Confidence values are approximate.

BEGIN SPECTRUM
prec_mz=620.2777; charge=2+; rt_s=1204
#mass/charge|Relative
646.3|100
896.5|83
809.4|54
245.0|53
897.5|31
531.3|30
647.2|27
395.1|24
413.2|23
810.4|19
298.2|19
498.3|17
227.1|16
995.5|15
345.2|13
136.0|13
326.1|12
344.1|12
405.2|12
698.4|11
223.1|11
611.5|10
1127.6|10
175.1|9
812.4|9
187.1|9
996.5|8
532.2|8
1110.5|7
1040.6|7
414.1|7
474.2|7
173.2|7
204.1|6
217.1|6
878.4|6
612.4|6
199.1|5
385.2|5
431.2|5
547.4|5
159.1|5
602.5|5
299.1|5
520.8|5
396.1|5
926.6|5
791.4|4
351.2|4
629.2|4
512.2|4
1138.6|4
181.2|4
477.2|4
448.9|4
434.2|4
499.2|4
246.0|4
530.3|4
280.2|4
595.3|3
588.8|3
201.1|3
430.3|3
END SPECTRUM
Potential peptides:
1) EDVSYDGEGIR [near certain, 99%]
Mods: none; Molecular formula: C51H78N14O22; Calculated mass: 1238.5415 Da; Share of listed intensity explained: 74%; Taxon: Ruminiclostridium cellulolyticum; Stretches of unproven order: G9-I10
Fragment assignments:
175.1	y1
345.2	y3
474.2	y4
531.3	y5
646.3	y6
809.4	y7
405.2	y7^2
896.5	y8
448.9	y8^2
995.5	y9
498.3	y9^2
1110.5	y10
245.0	b2
344.1	b3
431.2	b4
629.2	y6-NH3
791.4	y7-H2O
878.4	y8-H2O
227.1	b2-H2O
326.1	b3-H2O
413.2	b4-H2O
217.1	a2
611.5	p-H2O^2
136.0	Imm-Y
532.2	y5+i
647.2	y6+i
810.4	y7+i
897.5	y8+i
996.5	y9+i

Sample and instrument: The sample: organism: Ruminiclostridium cellulolyticum + Desulfovibrio vulgaris + Methanospirillum hungatei + Methanosaeta concilii; strain: H10 + Hildenborough + JF-1 + GP6; material: cells (quad-culture cell pellet); medium: modified VM medium with 10 g/L cellulose. Proteins were cut into peptides with trypsin. Mass spectrometer: LTQ Orbitrap Elite. Fragmentation method: HCD. Fragments were measured at unit resolution, so match them within 0.5 m/z.